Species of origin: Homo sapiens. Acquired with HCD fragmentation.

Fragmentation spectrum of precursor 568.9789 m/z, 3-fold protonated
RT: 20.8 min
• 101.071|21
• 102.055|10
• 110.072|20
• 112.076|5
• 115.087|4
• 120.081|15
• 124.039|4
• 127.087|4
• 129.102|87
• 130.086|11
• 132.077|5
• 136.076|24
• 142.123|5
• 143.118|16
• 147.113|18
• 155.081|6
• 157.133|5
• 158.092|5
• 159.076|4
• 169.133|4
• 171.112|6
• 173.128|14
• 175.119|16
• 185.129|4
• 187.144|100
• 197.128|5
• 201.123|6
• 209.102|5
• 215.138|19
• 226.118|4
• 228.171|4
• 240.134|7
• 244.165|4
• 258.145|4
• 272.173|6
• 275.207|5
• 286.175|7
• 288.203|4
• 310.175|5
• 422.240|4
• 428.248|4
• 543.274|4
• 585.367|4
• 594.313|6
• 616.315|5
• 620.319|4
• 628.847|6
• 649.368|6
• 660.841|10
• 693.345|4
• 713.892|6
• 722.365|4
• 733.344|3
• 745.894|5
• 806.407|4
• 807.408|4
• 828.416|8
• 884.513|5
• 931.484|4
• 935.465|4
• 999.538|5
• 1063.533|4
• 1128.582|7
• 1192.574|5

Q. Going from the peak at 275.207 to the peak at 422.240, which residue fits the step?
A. The gap is 147.033, which matches methionine (M) with oxidation, residue mass 147.035.

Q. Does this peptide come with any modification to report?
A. Yes. Reportable: oxidation on M13.

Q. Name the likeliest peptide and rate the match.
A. TIAVKEDGELNLM[Oxidation]KK (confidence 0.99)

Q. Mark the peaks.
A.
- E immonium, 102.055
- y1-H2O+, 129.102
- y1-NH3+, 130.086
- y1+, 147.113
- a2+, 187.144
- b2-H2O+, 197.128
- b2+, 215.138
- y2+, 275.207
- b3+, 286.175
- y3+, 422.240
- int AVKE, 428.248
- y5-CH4SO+, 585.367
- y11-CH4SO++, 628.847
- y5+, 649.368
- y11++, 660.841
- y13-CH4SO++, 713.892
- y13++, 745.894
- y8-CH4SO+, 884.513
- y8-NH3+, 931.484
- y9-CH4SO+, 999.538
- y9+, 1063.533
- y10-CH4SO+, 1128.582
- y10+, 1192.574